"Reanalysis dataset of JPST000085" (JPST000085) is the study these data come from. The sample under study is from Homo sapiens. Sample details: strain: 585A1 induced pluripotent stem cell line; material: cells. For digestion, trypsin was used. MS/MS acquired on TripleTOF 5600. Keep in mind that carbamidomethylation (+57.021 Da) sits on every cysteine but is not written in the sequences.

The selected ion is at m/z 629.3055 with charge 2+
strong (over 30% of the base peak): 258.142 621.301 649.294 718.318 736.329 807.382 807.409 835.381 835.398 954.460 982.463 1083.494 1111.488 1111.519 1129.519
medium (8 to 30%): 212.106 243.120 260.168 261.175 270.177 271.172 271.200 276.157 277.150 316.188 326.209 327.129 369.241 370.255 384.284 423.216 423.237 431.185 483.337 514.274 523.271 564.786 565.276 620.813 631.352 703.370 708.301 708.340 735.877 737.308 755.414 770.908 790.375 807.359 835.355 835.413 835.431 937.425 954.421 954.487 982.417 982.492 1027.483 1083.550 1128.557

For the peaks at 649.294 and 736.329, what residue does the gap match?
Measured gap 87.035 versus residue mass 87.032: a match to serine (S).

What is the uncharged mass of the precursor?
Evaluating 2 × (m/z − 1.00728) gives 1256.596 Da.

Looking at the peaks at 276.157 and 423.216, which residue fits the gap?
Delta = 147.059; match: phenylalanine (F) (residue mass 147.068).

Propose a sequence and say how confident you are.
RNCFASVFEK
Confidence: very strong, 99%

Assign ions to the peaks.
276.157  y2
423.216  y3
431.185  b3
649.294  b5
736.329  b6
835.381  b7
982.463  b8
1111.488  b9
258.142  y2-H2O
1083.494  y9-H2O
718.318  b6-H2O
621.301  a5

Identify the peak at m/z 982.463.
The m/z 982.463 peak is b8, meaning the first 8 residues (RNCFASVF), charge 1+.

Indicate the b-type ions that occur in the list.
b3, b5, b6, b7, b8 and b9.